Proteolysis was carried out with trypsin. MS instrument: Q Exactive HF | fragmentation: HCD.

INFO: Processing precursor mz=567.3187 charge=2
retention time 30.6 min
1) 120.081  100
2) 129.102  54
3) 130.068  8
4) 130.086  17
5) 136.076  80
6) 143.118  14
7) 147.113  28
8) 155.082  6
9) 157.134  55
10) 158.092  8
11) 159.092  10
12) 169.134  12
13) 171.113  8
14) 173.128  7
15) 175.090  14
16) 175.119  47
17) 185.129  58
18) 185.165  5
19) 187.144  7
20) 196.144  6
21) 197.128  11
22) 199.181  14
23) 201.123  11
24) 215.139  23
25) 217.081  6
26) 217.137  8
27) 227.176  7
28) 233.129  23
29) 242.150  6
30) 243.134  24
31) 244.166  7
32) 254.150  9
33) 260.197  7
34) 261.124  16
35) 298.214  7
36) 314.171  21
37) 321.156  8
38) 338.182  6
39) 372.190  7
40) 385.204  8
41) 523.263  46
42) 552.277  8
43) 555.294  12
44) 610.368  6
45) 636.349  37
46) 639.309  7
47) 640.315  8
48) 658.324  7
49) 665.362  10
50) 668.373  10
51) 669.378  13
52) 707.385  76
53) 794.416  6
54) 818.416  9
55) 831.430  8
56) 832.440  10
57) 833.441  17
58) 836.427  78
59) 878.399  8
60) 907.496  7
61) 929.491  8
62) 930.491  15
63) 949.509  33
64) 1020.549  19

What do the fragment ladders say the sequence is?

The precursor at m/z 567.3187 with charge 2+ has a neutral mass of 1132.623 Da.

Here is the y series, read from the C-terminus and starting from water plus a proton (19.018):
y1 175.119: +156.101 = R
y2 338.182: +163.063 = Y
y4 523.263: +185.081 = tentatively A + N, or G + Q, order unknown
y5 636.349: +113.086 = L/I
y6 707.385: +71.036 = A
y7 836.427: +129.042 = E
y8 949.509: +113.082 = L/I
y9 1020.549: +71.040 = A
The gap from the last y ion to the whole peptide (MH+) is 113.08, which corresponds to L/I

Starting from a proton (1.007), the b series reads from the N-terminus:
b2 185.129: +184.122 = tentatively A + L/I, order unknown
b3 298.214: +113.085 = L/I

These singly charged ions give only part of the sequence: LALEAL<185.081>YR. Each L may be isoleucine.

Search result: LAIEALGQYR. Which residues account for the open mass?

185.081: GQ, 185.080 by calculation
Whole peptide: calculated 1132.624 Da, measured 1132.623.

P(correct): 99%
Ions assigned: 175.119: y1, 338.182: y2, 523.263: y4, 636.349: y5, 707.385: y6, 836.427: y7, 949.509: y8, 1020.549: y9, 185.129: b2, 298.214: b3, 158.092: y1-NH3, 321.156: y2-NH3, 818.416: y7-H2O, 157.134: a2, 143.118: int. LG-CO, 171.113: int. LG, 215.139: int. IE-CO, 242.150: int. ALG, 243.134: int. IE, 314.171: int. AIE, 136.076: imm(Y)